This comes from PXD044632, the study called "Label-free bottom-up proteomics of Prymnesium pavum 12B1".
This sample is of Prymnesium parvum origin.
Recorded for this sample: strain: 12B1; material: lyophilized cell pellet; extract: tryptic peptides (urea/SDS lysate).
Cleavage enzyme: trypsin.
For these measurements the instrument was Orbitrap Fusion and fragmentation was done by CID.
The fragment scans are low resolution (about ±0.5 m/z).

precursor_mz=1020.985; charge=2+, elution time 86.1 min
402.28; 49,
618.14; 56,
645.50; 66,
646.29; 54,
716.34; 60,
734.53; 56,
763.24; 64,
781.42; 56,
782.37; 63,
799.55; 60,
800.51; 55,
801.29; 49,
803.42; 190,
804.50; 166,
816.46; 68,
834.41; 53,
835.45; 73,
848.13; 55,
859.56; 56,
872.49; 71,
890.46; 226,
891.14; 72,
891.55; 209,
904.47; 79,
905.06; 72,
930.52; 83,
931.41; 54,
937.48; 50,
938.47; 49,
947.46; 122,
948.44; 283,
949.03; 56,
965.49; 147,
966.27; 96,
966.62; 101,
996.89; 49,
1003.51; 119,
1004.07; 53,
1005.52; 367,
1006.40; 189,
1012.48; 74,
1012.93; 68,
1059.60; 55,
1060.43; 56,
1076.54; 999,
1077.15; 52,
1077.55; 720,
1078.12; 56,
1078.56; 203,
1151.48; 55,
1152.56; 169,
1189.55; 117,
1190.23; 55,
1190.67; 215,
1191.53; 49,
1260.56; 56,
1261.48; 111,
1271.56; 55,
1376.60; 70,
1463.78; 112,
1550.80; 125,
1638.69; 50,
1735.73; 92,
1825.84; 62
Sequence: FSLGSSSDAIADSSANELAAK - secure, 99%
Molecular formula: C85H137N23O35; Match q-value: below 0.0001; Protein: RanBP2-type domain-containing protein (AB1Y20_002134, A0AB34J7M1); Protein positions: 25-45; Taxon: Prymnesium parvum; Measured neutral mass: 2039.955 Da
Explained peaks: 402.28 -> y(4), 645.50 -> y(6), 716.34 -> y(7), 763.24 -> b(8)-H2O, 781.42 -> b(8), 803.42 -> y(8), 834.41 -> b(9)-H2O, 872.49 -> y(9)-H2O, 890.46 -> y(9), 937.48 -> a(10), 947.46 -> b(10)-H2O or y(20)^2+, 948.44 -> b(10)-NH3, 965.49 -> b(10), 1005.52 -> y(10), 1006.40 -> y(10) 13C, 1059.60 -> y(11)-NH3, 1076.54 -> y(11), 1151.48 -> b(12), 1189.55 -> y(12), 1260.56 -> y(13), 1735.73 -> b(18)-NH3